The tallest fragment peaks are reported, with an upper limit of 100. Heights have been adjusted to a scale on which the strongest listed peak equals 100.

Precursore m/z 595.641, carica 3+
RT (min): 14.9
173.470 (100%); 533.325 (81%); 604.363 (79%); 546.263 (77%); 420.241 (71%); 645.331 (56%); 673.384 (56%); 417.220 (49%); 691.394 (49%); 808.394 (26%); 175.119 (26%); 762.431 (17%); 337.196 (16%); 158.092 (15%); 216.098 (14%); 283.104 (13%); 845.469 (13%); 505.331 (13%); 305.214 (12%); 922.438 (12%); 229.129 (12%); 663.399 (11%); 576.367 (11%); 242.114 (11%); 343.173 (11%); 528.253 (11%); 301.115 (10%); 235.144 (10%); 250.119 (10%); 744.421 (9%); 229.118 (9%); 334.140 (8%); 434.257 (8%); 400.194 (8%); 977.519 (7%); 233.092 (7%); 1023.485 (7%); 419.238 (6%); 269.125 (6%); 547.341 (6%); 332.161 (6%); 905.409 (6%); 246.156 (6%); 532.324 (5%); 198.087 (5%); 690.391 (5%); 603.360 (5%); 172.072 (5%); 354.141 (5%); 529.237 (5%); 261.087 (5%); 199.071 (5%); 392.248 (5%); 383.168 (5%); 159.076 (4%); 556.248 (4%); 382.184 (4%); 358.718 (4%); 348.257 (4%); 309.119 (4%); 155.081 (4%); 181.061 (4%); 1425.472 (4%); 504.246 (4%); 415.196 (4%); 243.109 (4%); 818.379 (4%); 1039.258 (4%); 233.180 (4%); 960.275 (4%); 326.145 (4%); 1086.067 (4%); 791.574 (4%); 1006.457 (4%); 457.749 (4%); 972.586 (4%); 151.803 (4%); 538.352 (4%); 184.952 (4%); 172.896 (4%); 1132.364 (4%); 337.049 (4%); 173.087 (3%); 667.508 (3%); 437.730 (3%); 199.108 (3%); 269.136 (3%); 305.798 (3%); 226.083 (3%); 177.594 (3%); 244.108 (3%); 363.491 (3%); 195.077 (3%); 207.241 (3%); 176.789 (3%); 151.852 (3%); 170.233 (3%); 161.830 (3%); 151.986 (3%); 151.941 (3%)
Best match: [+304.2054]-DLASATNYVEGNAR
Probability: 0.99
Modified residues: an iTRAQ 8-plex tag on the N-terminus
Molecular formula: C68[13C]7H121N22[15N]O27
Calculated mass: 1783.9007 Da
Matched intensity: 68%
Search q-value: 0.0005
Observed mass: 1783.901 Da
Residues the ladder does not order: G11-N12
Explained peaks: 175.119 (y_1) | 246.156 (y_2) | 417.220 (y_4) | 546.263 (y_5) | 645.331 (y_6) | 808.394 (y_7) | 922.438 (y_8) | 1023.485 (y_9) | 420.241 (b_1) | 533.325 (b_2) | 604.363 (b_3) | 691.394 (b_4) | 762.431 (b_5) | 977.519 (b_7) | 158.092 (y_1-NH3) | 229.129 (y_2-NH3) | 343.173 (y_3-NH3) | 400.194 (y_4-NH3) | 528.253 (y_5-H2O) | 529.237 (y_5-NH3) | 905.409 (y_8-NH3) | 1006.457 (y_9-NH3) | 673.384 (b_4-H2O) | 744.421 (b_5-H2O) | 845.469 (b_6-H2O) | 392.248 (a_1) | 505.331 (a_2) | 576.367 (a_3) | 663.399 (a_4) | 159.076 (internal AS) | 172.072 (internal GN) | 198.087 (internal TN-H2O) | 216.098 (internal TN) | 229.118 (internal VE) | 243.109 (internal GNA) | 283.104 (internal EGN-H2O) | 301.115 (internal EGN) | 305.214 (whole tag)

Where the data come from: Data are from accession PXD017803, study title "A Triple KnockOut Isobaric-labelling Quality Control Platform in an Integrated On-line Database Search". This sample is of Saccharomyces cerevisiae origin. The study presents a quality control platform for isobaric-tag (TMTpro) quantification built on a Triple Knock-Out yeast digest standard, in which knockout channels reveal ratio compression from ion interference. Labelled standard digests are acquired with different acquisition methods to compare interference and instrument performance. Digest: trypsin. Fragmentation = HCD.